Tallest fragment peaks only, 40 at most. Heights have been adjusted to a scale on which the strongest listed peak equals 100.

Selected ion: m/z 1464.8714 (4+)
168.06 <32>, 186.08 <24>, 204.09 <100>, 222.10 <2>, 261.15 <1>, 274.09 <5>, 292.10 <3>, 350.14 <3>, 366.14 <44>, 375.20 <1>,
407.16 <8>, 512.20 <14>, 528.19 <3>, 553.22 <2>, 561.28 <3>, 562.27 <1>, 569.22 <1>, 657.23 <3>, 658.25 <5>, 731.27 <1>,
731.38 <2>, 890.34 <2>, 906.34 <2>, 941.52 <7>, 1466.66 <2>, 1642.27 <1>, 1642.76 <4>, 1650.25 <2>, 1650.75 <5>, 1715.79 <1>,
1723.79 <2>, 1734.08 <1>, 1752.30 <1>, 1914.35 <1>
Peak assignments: no ion series assigned
Interpretation: unknown

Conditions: Peptides were produced with trypsin as the protease. The experiment used HCD for fragmentation.